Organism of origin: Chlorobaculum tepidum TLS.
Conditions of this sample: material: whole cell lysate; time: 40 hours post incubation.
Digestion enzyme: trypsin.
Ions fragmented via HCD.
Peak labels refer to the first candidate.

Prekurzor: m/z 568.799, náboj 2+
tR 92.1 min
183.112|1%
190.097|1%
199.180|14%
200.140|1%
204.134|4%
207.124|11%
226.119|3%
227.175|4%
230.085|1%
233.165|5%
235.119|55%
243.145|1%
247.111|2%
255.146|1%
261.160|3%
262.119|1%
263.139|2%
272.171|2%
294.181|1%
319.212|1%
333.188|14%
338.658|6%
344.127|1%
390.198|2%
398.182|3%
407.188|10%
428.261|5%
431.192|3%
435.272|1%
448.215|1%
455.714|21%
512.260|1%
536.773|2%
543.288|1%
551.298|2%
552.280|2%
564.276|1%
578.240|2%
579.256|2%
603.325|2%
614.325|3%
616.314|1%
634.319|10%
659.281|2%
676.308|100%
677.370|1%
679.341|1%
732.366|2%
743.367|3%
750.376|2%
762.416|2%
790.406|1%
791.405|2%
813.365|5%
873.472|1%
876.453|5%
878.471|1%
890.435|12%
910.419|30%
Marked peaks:
a2 199.180
int. PH-28 207.124
b2 227.175
int. PH 235.119
y3 333.188
y6^2 338.658
int. PMD 344.127
y7-18^2 398.182
y7^2 407.188
y4-17 431.192
y4 448.215
y8^2 455.714
y9^2 512.260
int. PHPMD 578.240
y5 579.256
y6-17 659.281
y6 676.308
y7 813.365
y8 910.419
Best candidate: LIPHPMDTGR
Assignment confidence: almost certain
Calculated mass: 1135.5808 Da; Protein: Sulfur oxidation protein SoxZ (soxZ, Q8KDM8); Location: 17-26; Organism: Chlorobaculum tepidum; Neutral mass: 1135.583 Da; Cleavage: one end was not made by the enzyme; Order not fixed by the main ion series: T8-R10